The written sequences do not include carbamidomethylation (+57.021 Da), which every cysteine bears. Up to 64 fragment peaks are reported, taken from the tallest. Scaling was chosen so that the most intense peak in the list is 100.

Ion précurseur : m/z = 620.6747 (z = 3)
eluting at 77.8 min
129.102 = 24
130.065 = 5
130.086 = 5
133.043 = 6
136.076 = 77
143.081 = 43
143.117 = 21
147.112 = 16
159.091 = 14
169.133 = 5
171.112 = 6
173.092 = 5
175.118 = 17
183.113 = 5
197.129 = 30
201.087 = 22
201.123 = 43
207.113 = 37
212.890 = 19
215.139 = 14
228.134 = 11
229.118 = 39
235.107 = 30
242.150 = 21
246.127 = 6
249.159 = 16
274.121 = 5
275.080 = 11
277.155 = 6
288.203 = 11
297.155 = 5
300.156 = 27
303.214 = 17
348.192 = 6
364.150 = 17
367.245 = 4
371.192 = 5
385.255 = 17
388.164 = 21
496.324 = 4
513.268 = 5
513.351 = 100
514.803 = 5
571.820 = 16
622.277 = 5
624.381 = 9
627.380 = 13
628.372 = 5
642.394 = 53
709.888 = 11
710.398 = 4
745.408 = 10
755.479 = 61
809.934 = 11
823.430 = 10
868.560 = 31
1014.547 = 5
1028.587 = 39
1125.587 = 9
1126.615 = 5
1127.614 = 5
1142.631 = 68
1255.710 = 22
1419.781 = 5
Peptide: AAVEAYLNCLLEPIRK (0.99)
Chemical formula: C83H138N22O24S; Monoisotopic mass: 1858.9975 Da; Share of listed intensity explained: 83%; Backbone bonds with an ion: 13 of 15; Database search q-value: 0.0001; Measured neutral mass: 1859.002 Da; Residues the ladder does not order: P13-I14
What each peak is: y(1)-18 = 129.102, y(1)-17 = 130.086, Imm-C(cam) = 133.043, Imm-Y = 136.076, b(2) = 143.081, int(AV-28) = 143.117, y(1) = 147.112, int(AV) = 171.112, int(EA-28) = 173.092, int(EA) = 201.087, int(VE-28) = 201.123, int(AY-28) = 207.113, int(LN) = 228.134, int(VE) = 229.118, int(AY) = 235.107, b(3) = 242.150, int(CL-28) = 246.127, int(YL-28) = 249.159, int(CL) = 274.121, int(NC) = 275.080, int(YL) = 277.155, int(AVE) = 300.156, y(2) = 303.214, int(AYL) = 348.192, int(EAY) = 364.150, int(PIR) = 367.245, b(4) = 371.192, int(LNC) = 388.164, y(4)-17 = 496.324, y(4) = 513.351, y(8)^2 = 514.803, y(9)^2 = 571.820, y(5)-18 = 624.381, y(10)^2 = 628.372, y(5) = 642.394, y(11)^2 = 709.888, y(12)^2 = 745.408, y(6) = 755.479, y(13)^2 = 809.934, y(7) = 868.560, y(8) = 1028.587, y(9) = 1142.631, y(10) = 1255.710

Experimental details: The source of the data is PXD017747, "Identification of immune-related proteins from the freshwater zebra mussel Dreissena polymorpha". The sample derives from Dreissena polymorpha. The sample was digested using trypsin. The instrument used was Q Exactive HF.